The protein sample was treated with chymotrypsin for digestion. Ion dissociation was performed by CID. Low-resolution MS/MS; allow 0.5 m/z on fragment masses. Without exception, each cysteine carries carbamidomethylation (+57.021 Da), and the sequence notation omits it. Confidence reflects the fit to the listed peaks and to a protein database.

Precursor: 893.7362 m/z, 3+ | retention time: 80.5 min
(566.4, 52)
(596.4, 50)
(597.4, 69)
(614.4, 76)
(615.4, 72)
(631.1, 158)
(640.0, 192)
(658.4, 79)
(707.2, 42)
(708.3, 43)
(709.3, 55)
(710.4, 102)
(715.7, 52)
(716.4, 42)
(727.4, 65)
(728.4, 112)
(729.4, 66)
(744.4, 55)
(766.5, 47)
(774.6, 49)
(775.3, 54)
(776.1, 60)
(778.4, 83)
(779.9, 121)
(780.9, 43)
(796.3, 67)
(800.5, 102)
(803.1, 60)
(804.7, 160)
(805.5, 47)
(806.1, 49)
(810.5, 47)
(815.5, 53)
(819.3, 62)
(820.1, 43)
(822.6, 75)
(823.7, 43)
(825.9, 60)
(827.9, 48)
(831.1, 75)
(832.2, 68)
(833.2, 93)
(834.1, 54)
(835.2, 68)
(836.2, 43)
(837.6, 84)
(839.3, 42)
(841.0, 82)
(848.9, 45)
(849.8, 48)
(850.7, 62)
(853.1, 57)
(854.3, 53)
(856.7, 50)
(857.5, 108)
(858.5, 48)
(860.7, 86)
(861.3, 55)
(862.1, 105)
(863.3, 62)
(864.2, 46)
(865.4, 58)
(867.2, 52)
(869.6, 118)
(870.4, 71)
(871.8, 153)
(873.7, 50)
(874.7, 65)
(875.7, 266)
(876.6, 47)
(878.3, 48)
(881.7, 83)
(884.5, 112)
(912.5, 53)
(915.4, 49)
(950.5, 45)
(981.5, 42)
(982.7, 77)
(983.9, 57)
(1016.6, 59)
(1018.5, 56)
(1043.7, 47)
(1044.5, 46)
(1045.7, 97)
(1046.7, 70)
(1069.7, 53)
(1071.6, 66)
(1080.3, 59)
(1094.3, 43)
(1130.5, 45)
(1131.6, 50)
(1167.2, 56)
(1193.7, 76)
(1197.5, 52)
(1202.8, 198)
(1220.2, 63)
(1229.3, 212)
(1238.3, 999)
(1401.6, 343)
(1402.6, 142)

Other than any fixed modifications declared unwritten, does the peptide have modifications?
Nope.

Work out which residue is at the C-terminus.
W, that is, tryptophan.

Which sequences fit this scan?
TKVDTIAADESFPSSSSSSSSSSSAAW [almost certain, 99%]

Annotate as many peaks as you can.
869.6 -> y9 | 1130.5 -> y12 | 1401.6 -> y15 | 658.4 -> b6 | 800.5 -> b8 | 915.4 -> b9 | 1131.6 -> b11 | 640.0 -> b12^2 | 1202.8 -> b25^2 | 1238.3 -> b26^2 | 1229.3 -> b26-H2O^2 | 1402.6 -> y15 isotope